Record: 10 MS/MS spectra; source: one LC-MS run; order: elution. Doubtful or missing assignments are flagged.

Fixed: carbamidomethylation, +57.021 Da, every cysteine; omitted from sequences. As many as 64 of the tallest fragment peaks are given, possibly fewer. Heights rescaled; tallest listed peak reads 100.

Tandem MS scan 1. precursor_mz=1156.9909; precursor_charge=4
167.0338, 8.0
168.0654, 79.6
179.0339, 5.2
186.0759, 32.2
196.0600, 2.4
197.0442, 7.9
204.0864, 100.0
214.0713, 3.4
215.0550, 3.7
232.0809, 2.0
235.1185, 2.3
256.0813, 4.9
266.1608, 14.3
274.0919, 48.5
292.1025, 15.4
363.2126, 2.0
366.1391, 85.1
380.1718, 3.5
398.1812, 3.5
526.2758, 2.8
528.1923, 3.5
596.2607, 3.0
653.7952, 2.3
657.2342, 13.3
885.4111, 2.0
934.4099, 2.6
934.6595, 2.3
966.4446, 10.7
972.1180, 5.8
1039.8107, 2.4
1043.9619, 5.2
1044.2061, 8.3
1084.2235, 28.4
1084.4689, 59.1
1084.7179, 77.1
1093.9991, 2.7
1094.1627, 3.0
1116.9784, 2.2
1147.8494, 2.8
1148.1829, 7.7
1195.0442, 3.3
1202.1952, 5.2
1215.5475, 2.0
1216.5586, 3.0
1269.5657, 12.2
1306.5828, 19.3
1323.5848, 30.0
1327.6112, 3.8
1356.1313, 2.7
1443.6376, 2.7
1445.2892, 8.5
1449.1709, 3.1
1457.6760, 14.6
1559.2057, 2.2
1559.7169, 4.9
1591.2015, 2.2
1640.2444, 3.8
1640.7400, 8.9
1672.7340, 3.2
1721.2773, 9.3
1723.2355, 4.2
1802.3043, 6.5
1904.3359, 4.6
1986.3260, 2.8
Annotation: y(4) at 596.2607, y(7) +LQE at 966.4446, y(11) at 1306.5828, y(11)(2+) at 653.7952, y(12) +H at 1443.6376, b(3) +YPH at 398.1812, b(4) +K at 526.2758, b(3)-H2O at 380.1718, HexNAc-2H2O at 168.0654, HexNAc-H2O at 186.0759, HexNAc at 204.0864, NeuAc-H2O at 274.0919, NeuAc at 292.1025, HexHexNAc at 366.1391, Hex2HexNAc at 528.1923, HexHexNAcNeuAc at 657.2342, Y1(3+) at 972.1180, Y2(3+) at 1039.8107, Y4(3+) at 1147.8494, Y0(2+) at 1356.1313, Y1(2+) at 1457.6760, Y2(2+) at 1559.2057, Y3(2+) at 1640.2444, Y4(2+) at 1721.2773, Y5(2+) at 1802.3043, int(PH) at 235.1185, int(HK) at 266.1608, int(PHK) at 363.2126, Y4(3+) iso1 at 1148.1829, Y2(2+) iso1 at 1559.7169, Y3(2+) iso1 at 1640.7400
Top candidate: YPHKPEINSTTHPGADLQENFCR with an N-glycan of composition HexNAc4Hex5NeuAc1 (+1913.677 Da); the site is not settled
Probability: 90%
Neutral mass: 4623.934 Da

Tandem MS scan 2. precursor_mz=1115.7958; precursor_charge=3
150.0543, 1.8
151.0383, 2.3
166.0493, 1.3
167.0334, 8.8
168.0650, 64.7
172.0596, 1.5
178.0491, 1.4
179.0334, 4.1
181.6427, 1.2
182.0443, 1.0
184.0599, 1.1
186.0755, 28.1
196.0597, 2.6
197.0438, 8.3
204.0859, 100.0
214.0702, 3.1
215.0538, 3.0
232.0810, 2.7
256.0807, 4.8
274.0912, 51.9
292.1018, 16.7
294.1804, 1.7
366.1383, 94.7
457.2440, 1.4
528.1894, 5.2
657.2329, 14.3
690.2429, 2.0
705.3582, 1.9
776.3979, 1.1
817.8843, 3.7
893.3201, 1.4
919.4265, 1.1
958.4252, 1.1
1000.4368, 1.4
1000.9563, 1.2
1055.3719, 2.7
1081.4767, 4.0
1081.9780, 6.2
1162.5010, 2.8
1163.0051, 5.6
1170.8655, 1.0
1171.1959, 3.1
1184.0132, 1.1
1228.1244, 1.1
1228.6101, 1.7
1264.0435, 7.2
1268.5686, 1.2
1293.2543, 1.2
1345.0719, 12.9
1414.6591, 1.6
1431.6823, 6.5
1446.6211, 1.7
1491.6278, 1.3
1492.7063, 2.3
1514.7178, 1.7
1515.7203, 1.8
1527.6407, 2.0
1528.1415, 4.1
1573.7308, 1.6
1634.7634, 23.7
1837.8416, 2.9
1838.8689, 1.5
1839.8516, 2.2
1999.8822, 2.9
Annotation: y(2) +FK at 294.1804, y(3) +Y at 457.2440, y(5) +TF at 705.3582, y(6) +A at 776.3979, b(9)-NH3 at 958.4252, b(11)-NH3 at 1268.5686, HexNAc-2H2O at 168.0650, HexNAc-H2O at 186.0755, HexNAc at 204.0859, NeuAc-H2O at 274.0912, NeuAc at 292.1018, HexHexNAc at 366.1383, Hex2HexNAc at 528.1894, HexHexNAcNeuAc at 657.2329, Y1(2+) at 817.8843, Y2(2+) at 919.4265, Y3(2+) at 1000.4368, Y4(2+) at 1081.4767, Y5(2+) at 1162.5010, Y0 at 1431.6823, Y1 at 1634.7634, Y2 at 1837.8416, Y3 at 1999.8822, Y4(2+) iso1 at 1081.9780, Y5(2+) iso1 at 1163.0051
Top candidate: LNAENN(HexNAc4Hex5NeuAc1)ATFYFK
Probability: 90%
Neutral mass: 3344.366 Da

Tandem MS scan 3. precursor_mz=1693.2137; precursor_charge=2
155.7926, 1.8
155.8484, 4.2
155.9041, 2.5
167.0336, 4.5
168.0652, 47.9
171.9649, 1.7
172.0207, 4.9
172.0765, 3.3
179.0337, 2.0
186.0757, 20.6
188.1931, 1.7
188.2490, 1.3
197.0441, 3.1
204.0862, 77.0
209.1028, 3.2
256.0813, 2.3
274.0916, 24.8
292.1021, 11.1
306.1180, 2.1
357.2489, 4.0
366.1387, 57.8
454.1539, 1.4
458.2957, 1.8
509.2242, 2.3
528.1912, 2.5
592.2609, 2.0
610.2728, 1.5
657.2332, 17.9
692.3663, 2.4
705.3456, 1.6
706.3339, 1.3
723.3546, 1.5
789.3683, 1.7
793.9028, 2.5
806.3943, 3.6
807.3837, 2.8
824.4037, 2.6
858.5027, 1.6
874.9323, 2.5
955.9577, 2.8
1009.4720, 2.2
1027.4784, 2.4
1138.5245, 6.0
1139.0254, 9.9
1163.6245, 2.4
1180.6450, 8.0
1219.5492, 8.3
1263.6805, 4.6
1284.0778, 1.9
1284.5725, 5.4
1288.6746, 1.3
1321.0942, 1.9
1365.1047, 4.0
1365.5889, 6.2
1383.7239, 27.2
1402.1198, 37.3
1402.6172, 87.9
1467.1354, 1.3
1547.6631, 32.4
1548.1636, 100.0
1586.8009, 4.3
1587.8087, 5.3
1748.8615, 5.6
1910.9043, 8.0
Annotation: y(3) +PLK at 357.2489, y(4) +T at 458.2957, y(7) +WTL at 858.5027, b(2) +HA at 209.1028, b(4) +NW at 509.2242, b(5) +T at 610.2728, b(6) +L at 723.3546, b(7) +T at 824.4037, b(3)-NH3 at 306.1180, b(5)-H2O at 592.2609, b(6)-H2O at 705.3456, b(6)-NH3 at 706.3339, b(7)-H2O at 806.3943, b(7)-NH3 at 807.3837, HexNAc-2H2O at 168.0652, HexNAc-H2O at 186.0757, HexNAc at 204.0862, NeuAc-H2O at 274.0916, NeuAc at 292.1021, HexHexNAc at 366.1387, Hex2HexNAc at 528.1912, HexHexNAcNeuAc at 657.2332, Y1(2+) at 692.3663, Y2(2+) at 793.9028, Y3(2+) at 874.9323, Y4(2+) at 955.9577, Y0 at 1180.6450, Y1 at 1383.7239, Y2 at 1586.8009, Y3 at 1748.8615, Y4 at 1910.9043, Y2 iso1 at 1587.8087
Top candidate: HAN(HexNAc4Hex5NeuAc2)WTLTPLK
Probability: 90%
Neutral mass: 3384.413 Da

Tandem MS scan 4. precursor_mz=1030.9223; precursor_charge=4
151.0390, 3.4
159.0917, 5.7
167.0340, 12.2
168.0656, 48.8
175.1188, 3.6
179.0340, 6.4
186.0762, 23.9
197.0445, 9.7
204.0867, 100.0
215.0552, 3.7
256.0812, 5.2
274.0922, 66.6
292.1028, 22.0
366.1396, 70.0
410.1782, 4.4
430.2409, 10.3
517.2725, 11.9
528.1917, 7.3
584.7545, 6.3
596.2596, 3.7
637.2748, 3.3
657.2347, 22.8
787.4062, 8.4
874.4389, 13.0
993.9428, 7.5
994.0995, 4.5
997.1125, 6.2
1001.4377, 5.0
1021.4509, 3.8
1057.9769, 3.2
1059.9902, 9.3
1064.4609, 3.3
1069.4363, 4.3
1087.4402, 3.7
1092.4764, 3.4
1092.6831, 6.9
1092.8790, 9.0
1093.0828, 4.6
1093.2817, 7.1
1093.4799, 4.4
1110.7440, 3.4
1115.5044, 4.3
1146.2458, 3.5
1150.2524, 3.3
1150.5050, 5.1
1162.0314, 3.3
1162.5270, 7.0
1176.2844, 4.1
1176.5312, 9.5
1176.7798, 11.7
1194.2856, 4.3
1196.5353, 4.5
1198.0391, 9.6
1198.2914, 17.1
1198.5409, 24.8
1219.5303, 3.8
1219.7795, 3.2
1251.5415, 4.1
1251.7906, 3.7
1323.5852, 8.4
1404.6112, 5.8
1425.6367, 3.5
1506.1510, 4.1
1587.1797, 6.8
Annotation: -
Top candidate: unassigned
Neutral mass: 4119.660 Da

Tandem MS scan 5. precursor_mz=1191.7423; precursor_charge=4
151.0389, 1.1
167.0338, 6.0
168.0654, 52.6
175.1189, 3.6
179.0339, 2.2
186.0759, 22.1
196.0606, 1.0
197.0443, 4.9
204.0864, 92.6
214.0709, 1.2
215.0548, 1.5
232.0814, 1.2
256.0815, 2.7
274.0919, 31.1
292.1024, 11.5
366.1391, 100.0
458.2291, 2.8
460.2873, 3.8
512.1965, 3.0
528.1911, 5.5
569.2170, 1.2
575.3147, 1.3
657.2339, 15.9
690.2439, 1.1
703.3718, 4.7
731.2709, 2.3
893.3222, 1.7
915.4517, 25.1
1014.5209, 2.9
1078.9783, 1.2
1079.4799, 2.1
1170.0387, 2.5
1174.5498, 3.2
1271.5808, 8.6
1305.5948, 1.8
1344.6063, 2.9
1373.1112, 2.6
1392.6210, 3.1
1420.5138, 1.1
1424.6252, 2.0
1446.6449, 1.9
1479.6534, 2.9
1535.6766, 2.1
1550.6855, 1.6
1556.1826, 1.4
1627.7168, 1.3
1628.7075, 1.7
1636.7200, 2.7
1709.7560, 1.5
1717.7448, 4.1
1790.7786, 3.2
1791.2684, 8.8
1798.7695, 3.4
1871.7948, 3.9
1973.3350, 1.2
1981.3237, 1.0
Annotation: y(1) +R at 175.1189, y(4) +TAI at 460.2873, y(5) +D at 575.3147, y(6) +Q at 703.3718, y(8) +PD at 915.4517, y(8)(2+) at 458.2291, y(9) +V at 1014.5209, y(10) +C at 1174.5498, y(11) +M at 1305.5948, y(12) +S at 1392.6210, y(13) +S at 1479.6534, y(14) +A at 1550.6855, b(13) at 1424.6252, b(15) +PD at 1636.7200, HexNAc-2H2O at 168.0654, HexNAc-H2O at 186.0759, HexNAc at 204.0864, NeuAc-H2O at 274.0919, NeuAc at 292.1024, HexHexNAc at 366.1391, HexHexNAcFuc at 512.1965, Hex2HexNAc at 528.1911, HexHexNAcNeuAc at 657.2339, Y0(2+) at 1170.0387, Y1(2+) at 1271.5808, Y1+Fuc(2+) at 1344.6063, Y2(2+) at 1373.1112
Top candidate: GLTFQQN(HexNAc5Hex6Fuc1NeuAc1)ASSMCVPDQDTAIR
Probability: 90%
Neutral mass: 4762.940 Da

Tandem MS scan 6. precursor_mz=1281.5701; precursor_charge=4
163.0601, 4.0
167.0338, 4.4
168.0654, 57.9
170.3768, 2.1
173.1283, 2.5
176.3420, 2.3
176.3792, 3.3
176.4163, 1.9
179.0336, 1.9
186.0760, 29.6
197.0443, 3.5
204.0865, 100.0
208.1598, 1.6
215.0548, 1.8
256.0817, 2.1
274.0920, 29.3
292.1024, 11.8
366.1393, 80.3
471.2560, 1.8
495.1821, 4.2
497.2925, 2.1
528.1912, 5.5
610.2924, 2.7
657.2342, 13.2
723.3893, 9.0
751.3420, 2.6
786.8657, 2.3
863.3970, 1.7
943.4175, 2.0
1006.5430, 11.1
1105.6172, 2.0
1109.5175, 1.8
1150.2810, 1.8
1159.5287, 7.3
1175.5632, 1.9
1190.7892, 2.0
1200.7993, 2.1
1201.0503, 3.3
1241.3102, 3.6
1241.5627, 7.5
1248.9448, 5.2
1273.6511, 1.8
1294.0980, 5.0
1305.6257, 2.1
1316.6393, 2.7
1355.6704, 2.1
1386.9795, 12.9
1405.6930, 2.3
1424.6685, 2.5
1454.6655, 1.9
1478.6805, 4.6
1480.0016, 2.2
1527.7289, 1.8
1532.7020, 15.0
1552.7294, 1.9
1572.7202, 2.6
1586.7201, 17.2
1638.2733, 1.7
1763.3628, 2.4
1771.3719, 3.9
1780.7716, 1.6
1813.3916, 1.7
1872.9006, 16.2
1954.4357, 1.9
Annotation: y(4) at 497.2925, y(6) +PE at 723.3893, y(9) +PSV at 1006.5430, y(10) +V at 1105.6172, y(24)(2+) at 1305.6257, y(26)(2+) +TV at 1405.6930, b(5) at 471.2560, y(28)-NH3(2+) at 1527.7289, a(2) at 173.1283, HexNAc-2H2O at 168.0654, HexNAc-H2O at 186.0760, HexNAc at 204.0865, HexHexNAc at 366.1393, Hex2HexNAc at 528.1912, Y1(3+) at 1248.9448, Y2(3+) at 1316.6393, Y4(3+) at 1424.6685, Y5(3+) at 1478.6805, Y0(2+) at 1771.3719, Y1(2+) at 1872.9006
Top candidate: SLGNVNFTVSAEALESQELCGTEVPSVPEHGRK, glycosylated (about 1582 Da of glycan, composition uncertain)
Probability: 90%
Neutral mass: 5122.251 Da

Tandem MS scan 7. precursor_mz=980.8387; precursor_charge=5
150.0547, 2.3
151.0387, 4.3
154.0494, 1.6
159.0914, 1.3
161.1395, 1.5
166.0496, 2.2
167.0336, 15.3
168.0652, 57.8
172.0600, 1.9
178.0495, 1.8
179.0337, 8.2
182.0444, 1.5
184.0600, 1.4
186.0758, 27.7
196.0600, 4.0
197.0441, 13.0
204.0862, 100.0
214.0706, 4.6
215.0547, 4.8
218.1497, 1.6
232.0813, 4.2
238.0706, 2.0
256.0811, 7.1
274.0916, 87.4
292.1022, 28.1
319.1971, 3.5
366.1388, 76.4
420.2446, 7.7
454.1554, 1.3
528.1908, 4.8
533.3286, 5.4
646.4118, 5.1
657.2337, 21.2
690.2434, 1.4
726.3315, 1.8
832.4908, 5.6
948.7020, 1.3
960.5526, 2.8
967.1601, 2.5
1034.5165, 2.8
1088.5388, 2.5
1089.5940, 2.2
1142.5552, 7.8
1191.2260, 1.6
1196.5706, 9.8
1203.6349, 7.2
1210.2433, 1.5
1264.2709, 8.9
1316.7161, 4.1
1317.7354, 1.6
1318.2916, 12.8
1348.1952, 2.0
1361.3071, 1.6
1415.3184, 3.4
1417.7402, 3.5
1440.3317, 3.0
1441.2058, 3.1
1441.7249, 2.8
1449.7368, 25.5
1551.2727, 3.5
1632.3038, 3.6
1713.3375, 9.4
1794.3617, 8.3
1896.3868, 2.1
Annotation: y(2) +AK at 218.1497, y(3) +T at 319.1971, y(4) +T at 420.2446, y(5) +L at 533.3286, y(6) +L at 646.4118, y(7) +W at 832.4908, y(8) +Q at 960.5526, y(9) +E at 1089.5940, y(10) +N at 1203.6349, y(11) +I at 1316.7161, HexNAc-2H2O at 168.0652, HexNAc-H2O at 186.0758, HexNAc at 204.0862, NeuAc-H2O at 274.0916, NeuAc at 292.1022, HexHexNAc at 366.1388, Hex2HexNAc at 528.1908, HexHexNAcNeuAc at 657.2337, Y2(3+) at 1034.5165, Y3(3+) at 1088.5388, Y4(3+) at 1142.5552, Y5(3+) at 1196.5706, Y0(2+) at 1348.1952, Y1(2+) at 1449.7368, Y2(2+) at 1551.2727, Y3(2+) at 1632.3038, Y4(2+) at 1713.3375, Y5(2+) at 1794.3617, W immonium at 159.0914
Top candidate: M(ox)VSHHN(HexNAc4Hex5NeuAc2)LTTGATLINEQWLLTTAK
Probability: 90%
Neutral mass: 4899.157 Da

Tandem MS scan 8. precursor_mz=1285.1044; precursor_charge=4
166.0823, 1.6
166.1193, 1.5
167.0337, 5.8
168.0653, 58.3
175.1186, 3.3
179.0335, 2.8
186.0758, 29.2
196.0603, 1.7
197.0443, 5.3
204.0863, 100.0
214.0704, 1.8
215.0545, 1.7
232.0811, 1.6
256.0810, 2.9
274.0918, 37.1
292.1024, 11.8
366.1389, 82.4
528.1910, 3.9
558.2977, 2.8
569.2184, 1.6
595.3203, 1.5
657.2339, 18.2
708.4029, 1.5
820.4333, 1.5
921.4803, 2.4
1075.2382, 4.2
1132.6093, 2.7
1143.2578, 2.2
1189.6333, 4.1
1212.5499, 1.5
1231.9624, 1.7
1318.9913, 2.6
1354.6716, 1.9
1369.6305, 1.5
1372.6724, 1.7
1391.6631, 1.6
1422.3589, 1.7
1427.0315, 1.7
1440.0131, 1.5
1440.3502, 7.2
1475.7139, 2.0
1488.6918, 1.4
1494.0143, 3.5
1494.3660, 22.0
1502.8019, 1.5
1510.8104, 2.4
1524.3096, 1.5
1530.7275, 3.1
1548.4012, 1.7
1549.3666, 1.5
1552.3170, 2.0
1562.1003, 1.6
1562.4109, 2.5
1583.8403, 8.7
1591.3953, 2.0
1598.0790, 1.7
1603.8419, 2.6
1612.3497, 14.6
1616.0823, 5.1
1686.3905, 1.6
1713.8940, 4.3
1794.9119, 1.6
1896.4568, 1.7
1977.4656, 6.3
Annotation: -
Top candidate: no confident match
Neutral mass: 5136.388 Da

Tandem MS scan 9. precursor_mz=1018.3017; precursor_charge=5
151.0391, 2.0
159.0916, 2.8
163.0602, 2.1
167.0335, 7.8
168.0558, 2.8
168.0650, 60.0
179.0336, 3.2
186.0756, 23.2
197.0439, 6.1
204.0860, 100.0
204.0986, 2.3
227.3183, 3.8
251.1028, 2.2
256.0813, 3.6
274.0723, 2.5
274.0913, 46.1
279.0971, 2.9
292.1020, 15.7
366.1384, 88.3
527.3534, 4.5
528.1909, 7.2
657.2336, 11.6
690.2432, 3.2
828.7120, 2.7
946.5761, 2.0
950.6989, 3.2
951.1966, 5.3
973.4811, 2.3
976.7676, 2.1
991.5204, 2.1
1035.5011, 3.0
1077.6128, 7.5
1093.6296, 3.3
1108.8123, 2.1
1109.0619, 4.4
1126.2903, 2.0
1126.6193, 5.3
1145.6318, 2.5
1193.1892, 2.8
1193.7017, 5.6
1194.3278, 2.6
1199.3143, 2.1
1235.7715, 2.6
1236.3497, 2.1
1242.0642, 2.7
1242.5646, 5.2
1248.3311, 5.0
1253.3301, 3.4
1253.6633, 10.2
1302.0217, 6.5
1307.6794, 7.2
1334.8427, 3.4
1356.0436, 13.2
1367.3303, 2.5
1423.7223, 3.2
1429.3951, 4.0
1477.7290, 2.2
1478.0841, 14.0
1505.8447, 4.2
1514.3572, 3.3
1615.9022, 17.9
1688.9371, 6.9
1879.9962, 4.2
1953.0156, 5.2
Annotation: -
Top candidate: no confident match
Neutral mass: 5086.472 Da

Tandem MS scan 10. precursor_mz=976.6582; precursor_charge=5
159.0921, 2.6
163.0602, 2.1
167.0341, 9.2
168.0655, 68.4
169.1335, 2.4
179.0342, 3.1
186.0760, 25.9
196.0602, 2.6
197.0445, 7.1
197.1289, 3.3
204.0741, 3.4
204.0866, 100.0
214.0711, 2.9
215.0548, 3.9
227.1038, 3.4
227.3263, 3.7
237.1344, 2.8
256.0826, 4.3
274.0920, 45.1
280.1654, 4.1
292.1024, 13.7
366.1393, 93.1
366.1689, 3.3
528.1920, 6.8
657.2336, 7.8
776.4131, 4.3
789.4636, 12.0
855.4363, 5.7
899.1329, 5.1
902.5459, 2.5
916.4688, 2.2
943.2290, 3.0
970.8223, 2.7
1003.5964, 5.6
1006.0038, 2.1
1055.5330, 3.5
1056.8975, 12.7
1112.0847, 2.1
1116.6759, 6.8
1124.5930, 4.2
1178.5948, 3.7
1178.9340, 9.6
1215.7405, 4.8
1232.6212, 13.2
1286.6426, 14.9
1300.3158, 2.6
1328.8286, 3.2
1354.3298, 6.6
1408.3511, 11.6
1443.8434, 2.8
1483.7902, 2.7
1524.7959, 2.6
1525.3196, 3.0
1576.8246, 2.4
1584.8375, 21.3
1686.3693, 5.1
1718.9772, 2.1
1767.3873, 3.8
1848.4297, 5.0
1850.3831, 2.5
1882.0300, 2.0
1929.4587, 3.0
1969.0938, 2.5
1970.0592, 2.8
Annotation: y(6) at 789.4636, y(7) +L at 902.5459, y(8) +T at 1003.5964, y(9) +I at 1116.6759, y(10) +V at 1215.7405, y(11) +L at 1328.8286, y(12) +D at 1443.8434, y(14) +FQ at 1718.9772, y(15) +Y at 1882.0300, y(16) +S at 1969.0938, b(2) +VH at 237.1344, b(16)-H2O(2+) at 916.4688, HexNAc-2H2O at 168.0655, HexNAc-H2O at 186.0760, HexNAc at 204.0866, NeuAc-H2O at 274.0920, NeuAc at 292.1024, HexHexNAc at 366.1393, Hex2HexNAc at 528.1920, HexHexNAcNeuAc at 657.2336, Y1(3+) at 1056.8975, Y2(3+) at 1124.5930, Y3(3+) at 1178.5948, Y4(3+) at 1232.6212, Y5(3+) at 1286.6426, Y1(2+) at 1584.8375, Y2(2+) at 1686.3693, Y3(2+) at 1767.3873, Y4(2+) at 1848.4297, Y5(2+) at 1929.4587, Y3(3+) iso1 at 1178.9340
Top candidate: VHN(HexNAc4Hex5NeuAc1)GSEILFSYFQDLVITLPFELRK
Probability: 90%
Neutral mass: 4878.255 Da

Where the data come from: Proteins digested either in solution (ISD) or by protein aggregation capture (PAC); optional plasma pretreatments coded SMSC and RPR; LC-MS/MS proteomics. Experimental condition: material: plasma. Proteins were cut into peptides with trypsin. Dissociation method: HCD.